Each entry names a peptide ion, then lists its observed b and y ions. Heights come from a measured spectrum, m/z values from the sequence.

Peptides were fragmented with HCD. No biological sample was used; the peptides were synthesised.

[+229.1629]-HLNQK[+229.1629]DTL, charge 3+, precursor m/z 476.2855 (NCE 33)
367.2291 <100> [b_1]
297.6817 <58> [b_3(2+)]
597.8534 <51> [b_6(2+)]
480.3132 <36> [b_2]
540.3399 <32> [b_5(2+)]
705.4344 <32> [y_4]
361.7110 <30> [b_4(2+)]
594.3561 <26> [b_3]
833.4930 <22> [y_5]
233.1496 <18> [y_2]
132.1019 <16> [y_1]
648.3773 <13> [b_7(2+)]
184.1182 <10> [b_1(2+)]

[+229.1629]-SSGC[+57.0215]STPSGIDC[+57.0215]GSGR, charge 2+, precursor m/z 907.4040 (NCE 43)
536.2245 <100> [y_5]
175.1190 <58> [y_1]
317.2022 <37> [b_1]
621.2864 <35> [b_4]
708.3184 <30> [b_5]
461.2557 <23> [b_3]
404.2343 <22> [b_2]
809.3661 <20> [b_6]
1005.4418 <13> [y_10]
232.1404 <11> [y_2]
376.1939 <9> [y_4]
821.3571 <8> [y_8]
319.1725 <7> [y_3]
651.2515 <7> [y_6]
1050.4723 <6> [b_9]
764.3356 <4> [y_7]

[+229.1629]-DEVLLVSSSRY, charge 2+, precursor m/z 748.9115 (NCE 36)
686.3922 <100> [b_4]
474.2397 <80> [b_2]
799.4763 <77> [b_5]
573.3082 <66> [b_3]
345.1971 <52> [b_1]
658.3746 <42> [b_10(2+)]
1152.6259 <30> [y_10]
898.5447 <28> [b_6]
924.5149 <22> [y_8]
811.4308 <20> [y_7]
1023.5833 <20> [y_9]
599.2784 <19> [y_5]
698.3468 <17> [y_6]
985.5767 <9> [b_7]
512.2463 <8> [y_4]
425.2143 <7> [y_3]
338.1823 <6> [y_2]
182.0812 <4> [y_1]
1159.6407 <4> [b_9]
1072.6088 <1> [b_8]

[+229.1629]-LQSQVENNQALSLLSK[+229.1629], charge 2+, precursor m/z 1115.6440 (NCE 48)
343.2543 <100> [b_1]
471.3128 <80> [b_2]
686.4034 <79> [b_4]
558.3448 <44> [b_3]
463.3078 <42> [y_2]
376.2757 <37> [y_1]
785.4719 <28> [b_5]
576.3918 <21> [y_3]
914.5145 <19> [b_6]
776.5079 <9> [y_5]
689.4759 <8> [y_4]
1028.5574 <8> [b_7]
1142.6003 <7> [b_8]
1270.6589 <3> [b_9]

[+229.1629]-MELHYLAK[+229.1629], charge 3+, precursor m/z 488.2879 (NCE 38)
490.2533 <100> [b_2]
603.3373 <99> [b_3]
447.3128 <90> [y_2]
560.3969 <55> [y_3]
376.2757 <44> [y_1]
370.7018 <40> [b_4(2+)]
723.4603 <20> [y_4]
361.2107 <14> [b_1]
740.3962 <13> [b_4]
452.2334 <4> [b_5(2+)]
430.7632 <2> [y_5(2+)]